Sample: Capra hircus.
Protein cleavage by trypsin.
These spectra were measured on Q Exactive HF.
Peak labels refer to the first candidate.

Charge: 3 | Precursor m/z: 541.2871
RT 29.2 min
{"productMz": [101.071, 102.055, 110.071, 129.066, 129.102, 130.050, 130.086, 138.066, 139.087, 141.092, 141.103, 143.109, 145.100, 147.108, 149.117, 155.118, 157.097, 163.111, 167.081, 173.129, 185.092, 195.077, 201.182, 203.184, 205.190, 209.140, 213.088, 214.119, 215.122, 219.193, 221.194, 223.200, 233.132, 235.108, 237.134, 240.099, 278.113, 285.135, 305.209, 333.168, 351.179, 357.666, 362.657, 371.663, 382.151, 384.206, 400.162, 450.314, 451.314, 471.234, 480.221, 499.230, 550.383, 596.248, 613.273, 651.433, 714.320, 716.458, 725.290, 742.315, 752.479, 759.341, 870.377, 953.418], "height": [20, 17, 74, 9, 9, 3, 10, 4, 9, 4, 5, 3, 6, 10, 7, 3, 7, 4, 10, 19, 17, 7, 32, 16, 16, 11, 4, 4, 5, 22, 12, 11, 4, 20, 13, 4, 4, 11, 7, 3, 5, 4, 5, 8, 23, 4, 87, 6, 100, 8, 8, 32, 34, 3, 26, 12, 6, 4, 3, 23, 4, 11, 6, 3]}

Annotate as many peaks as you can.
y1 +K(+304.21)	451.31
y2 +V	550.38
y3 +T	651.43
y4 +T	752.48
b3 +DFH	400.16
b4 +V	499.23
b5 +N	613.27
b6 +E	742.32
b6 2+	371.66
b7 +Q	870.38
b3-H2O	382.15
b5-NH3	596.25
b6-NH3	725.29
b6-H2O 2+	362.66
b8-H2O	953.42
a2	235.11
a4	471.23
a6	714.32
int(HV-CO)	209.14
int(VN)	214.12
int(HV)	237.13
int(FH)	285.14
int(HVN)	351.18
int(FHV)	384.21
int(HVNE)	480.22
imm. Q	101.07
imm. E	102.06
imm. H	110.07

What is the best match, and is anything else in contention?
{"DFHVNEQTTVK(+304.21)": "99%"}